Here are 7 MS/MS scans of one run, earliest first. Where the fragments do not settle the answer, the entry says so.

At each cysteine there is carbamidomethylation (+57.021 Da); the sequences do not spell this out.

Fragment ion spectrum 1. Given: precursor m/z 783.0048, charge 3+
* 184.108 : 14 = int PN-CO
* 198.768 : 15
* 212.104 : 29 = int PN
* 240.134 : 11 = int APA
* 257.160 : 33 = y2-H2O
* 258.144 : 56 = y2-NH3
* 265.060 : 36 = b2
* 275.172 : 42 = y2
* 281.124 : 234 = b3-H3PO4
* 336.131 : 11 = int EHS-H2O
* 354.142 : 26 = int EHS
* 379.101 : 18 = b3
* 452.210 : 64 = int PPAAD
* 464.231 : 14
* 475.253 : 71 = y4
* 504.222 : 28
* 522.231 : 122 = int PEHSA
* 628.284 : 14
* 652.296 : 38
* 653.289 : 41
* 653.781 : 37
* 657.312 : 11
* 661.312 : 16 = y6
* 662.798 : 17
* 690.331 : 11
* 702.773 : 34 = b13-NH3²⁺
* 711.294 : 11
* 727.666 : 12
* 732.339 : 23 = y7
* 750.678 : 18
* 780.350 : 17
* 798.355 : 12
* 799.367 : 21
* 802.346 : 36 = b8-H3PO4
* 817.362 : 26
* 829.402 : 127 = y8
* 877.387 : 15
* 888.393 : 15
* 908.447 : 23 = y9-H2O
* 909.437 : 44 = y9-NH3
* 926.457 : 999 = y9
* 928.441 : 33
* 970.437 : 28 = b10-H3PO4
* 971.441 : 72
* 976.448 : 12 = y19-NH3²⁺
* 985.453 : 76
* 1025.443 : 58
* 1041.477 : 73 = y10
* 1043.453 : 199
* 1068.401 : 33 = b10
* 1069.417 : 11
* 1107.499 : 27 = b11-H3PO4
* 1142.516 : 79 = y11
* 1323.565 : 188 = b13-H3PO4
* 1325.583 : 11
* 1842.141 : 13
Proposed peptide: S[Phospho]PNPEHSAPAHTDPPAADAEQK
Conf.: near certain

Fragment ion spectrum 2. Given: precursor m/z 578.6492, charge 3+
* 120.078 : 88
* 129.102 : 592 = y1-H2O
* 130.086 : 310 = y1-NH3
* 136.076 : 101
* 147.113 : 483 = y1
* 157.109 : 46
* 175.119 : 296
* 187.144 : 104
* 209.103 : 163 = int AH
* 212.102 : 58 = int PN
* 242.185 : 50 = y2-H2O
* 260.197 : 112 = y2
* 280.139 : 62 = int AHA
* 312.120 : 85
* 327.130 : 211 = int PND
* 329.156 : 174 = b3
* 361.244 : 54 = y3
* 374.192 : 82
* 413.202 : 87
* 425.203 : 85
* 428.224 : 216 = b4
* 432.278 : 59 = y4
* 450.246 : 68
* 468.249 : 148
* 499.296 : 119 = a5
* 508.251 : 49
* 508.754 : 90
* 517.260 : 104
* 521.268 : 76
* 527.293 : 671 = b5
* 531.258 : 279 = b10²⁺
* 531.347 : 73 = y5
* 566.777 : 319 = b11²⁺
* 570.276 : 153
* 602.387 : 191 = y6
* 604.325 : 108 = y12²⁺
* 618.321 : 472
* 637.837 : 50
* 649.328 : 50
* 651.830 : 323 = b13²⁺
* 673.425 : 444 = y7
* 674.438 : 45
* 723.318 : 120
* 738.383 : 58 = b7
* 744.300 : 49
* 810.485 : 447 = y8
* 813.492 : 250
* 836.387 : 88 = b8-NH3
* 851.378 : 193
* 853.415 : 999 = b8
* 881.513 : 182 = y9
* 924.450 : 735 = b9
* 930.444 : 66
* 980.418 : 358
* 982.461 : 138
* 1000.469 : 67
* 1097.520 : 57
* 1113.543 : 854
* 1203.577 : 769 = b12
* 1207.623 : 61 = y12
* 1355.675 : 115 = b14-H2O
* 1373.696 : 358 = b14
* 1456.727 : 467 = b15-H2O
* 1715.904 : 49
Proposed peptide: RGDVVPNDAHAAVATLK
Conf.: near certain

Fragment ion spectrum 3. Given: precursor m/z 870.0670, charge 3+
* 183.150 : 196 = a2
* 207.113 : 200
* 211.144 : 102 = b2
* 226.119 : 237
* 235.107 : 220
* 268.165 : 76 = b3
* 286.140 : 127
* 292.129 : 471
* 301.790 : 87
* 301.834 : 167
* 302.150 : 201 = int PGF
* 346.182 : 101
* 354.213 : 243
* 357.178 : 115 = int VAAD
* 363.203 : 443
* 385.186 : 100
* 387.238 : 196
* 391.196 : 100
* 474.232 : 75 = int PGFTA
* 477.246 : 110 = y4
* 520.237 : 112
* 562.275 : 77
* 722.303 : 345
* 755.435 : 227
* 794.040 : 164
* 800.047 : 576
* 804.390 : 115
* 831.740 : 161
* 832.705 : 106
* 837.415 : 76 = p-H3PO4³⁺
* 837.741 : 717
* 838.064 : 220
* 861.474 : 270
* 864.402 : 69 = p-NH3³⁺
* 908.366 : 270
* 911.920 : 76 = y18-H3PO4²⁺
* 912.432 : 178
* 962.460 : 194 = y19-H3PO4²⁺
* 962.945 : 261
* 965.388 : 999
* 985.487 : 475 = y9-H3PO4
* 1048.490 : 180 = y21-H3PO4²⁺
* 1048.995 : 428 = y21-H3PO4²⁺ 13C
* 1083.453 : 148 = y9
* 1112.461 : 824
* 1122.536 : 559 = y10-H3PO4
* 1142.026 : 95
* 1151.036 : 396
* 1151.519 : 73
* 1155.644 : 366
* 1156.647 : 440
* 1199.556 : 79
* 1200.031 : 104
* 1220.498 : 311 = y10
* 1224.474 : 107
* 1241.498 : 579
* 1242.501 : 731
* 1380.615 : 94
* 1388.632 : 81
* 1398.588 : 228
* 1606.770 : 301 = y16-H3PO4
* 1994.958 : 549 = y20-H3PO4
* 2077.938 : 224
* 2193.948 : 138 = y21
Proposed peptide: LPGFTATTDGAVAADHPDRAS[Phospho]GSWK
Conf.: likely
Could also be: LPGFTATTDGAVAADHPDRASGS[Phospho]WK (long shot)

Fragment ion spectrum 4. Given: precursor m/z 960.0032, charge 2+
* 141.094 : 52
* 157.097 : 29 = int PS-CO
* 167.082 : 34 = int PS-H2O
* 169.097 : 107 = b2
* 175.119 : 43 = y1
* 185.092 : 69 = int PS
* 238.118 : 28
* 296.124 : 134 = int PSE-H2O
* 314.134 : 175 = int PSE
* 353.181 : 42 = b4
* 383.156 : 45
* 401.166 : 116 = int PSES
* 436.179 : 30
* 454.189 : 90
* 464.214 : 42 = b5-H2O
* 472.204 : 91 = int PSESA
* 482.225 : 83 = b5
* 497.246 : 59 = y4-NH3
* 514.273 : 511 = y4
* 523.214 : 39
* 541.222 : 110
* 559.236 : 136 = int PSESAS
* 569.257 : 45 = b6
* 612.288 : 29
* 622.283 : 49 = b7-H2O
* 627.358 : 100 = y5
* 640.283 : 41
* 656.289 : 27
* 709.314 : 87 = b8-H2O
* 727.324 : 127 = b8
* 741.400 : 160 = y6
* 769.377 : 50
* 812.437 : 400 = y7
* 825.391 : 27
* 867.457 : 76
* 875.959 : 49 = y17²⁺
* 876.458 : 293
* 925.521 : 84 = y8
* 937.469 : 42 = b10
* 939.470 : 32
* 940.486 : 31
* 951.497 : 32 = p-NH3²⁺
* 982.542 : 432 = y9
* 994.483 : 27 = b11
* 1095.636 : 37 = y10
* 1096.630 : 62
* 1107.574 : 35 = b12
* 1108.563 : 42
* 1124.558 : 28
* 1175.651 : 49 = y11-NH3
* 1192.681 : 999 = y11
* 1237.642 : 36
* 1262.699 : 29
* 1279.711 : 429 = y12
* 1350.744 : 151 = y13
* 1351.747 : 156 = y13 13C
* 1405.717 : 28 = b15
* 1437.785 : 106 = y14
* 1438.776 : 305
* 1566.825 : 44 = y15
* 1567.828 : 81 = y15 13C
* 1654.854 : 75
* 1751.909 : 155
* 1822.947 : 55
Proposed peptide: PAPSESASPIGIANLPNQR
Conf.: near certain

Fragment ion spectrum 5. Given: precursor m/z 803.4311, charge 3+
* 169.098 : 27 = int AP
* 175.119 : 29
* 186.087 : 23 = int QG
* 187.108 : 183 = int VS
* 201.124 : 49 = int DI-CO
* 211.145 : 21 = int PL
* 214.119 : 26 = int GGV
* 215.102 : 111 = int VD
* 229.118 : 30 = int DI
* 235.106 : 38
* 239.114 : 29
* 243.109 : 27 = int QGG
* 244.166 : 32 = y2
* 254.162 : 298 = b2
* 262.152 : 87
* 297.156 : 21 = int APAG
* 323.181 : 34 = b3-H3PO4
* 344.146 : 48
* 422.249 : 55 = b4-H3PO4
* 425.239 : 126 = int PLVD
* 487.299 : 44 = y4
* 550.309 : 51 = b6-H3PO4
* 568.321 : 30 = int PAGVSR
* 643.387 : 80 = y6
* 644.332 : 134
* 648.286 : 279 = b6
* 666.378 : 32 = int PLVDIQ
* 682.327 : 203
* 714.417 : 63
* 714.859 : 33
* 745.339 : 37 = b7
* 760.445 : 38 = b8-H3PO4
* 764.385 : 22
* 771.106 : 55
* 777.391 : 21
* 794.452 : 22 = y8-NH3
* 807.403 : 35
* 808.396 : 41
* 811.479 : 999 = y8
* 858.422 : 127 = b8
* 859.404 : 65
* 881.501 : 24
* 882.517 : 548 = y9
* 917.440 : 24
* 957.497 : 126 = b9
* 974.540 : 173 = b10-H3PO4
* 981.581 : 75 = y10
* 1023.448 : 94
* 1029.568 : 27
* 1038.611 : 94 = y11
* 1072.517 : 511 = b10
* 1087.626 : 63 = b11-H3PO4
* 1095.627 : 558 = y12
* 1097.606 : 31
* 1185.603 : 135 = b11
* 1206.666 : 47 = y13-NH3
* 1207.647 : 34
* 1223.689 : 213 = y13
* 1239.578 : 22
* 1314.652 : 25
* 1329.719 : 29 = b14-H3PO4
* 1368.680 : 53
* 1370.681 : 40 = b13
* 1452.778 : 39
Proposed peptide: RPS[Phospho]VGAPLVDIQGGVAPAGVSRPK
Conf.: very likely

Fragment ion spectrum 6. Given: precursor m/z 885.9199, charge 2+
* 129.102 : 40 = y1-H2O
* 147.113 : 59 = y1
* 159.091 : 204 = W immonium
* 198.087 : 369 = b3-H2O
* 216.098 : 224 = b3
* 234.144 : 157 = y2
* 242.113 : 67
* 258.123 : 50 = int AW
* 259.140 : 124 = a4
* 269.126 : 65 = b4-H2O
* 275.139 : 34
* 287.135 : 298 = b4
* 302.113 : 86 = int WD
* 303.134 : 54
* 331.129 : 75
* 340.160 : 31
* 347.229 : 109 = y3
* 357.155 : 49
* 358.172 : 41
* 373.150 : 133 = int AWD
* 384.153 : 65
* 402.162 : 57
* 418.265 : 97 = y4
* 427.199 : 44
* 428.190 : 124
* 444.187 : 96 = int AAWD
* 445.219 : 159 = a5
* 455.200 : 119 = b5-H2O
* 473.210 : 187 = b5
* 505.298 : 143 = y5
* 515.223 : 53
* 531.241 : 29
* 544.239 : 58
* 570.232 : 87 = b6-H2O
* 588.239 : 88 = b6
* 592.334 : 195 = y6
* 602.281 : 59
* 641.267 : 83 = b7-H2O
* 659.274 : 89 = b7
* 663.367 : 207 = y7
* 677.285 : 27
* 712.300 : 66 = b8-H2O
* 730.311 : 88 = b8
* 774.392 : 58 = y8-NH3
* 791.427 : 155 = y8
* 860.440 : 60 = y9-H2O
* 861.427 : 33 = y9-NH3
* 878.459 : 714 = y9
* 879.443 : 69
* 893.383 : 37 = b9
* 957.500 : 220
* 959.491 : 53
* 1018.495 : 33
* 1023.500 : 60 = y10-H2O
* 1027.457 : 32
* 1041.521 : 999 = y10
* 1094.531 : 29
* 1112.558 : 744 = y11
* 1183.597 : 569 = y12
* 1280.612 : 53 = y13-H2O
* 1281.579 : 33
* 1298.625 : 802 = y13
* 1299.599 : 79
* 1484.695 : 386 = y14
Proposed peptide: GSAAWDAAYSQASSALSK
Conf.: near certain

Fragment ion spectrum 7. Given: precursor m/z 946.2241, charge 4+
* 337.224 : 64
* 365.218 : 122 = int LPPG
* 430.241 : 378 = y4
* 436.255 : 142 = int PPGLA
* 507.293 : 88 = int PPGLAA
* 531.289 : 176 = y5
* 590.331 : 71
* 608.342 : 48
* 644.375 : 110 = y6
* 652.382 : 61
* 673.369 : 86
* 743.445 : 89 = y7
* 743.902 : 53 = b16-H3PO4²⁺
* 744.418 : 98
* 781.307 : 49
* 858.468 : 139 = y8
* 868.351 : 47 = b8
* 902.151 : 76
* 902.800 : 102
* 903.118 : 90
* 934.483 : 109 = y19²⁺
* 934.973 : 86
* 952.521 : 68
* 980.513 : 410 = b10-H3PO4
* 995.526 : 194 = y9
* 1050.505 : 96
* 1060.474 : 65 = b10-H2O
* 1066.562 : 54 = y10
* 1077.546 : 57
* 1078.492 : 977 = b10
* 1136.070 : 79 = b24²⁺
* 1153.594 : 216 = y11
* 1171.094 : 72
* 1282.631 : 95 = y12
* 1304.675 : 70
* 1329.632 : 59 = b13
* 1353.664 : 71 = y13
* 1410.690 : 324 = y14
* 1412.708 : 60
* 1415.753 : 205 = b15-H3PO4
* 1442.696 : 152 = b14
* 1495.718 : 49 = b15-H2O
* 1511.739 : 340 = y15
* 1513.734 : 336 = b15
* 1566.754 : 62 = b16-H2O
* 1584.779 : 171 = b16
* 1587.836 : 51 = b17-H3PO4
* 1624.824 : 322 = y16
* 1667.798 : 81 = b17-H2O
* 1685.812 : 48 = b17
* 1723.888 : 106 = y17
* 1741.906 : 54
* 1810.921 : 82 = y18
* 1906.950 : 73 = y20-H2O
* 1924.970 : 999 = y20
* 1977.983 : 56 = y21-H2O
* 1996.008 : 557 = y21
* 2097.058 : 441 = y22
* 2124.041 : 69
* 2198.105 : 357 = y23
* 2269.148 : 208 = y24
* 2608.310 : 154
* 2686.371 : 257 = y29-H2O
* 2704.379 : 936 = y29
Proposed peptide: TSAS[Phospho]PTRSPLPPGLAATTAGGSVLTGAESAHDVLTPGTR
Conf.: toss-up
Could also be: TSASPTRS[Phospho]PLPPGLAATTAGGSVLTGAESAHDVLTPGTR (long shot); TS[Phospho]ASPTRSPLPPGLAATTAGGSVLTGAESAHDVLTPGTR (long shot)

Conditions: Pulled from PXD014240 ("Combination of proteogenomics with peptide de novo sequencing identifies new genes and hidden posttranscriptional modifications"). Sample from Sordaria macrospora. Recorded for this sample: strain: R19027 (wild type); genotype: wild type; genome: PRJNA391581; material: mycelium; time: 7 days; medium: BMM liquid medium; method: trypsin digestion, pH 8. Proteins were cut into peptides with trypsin.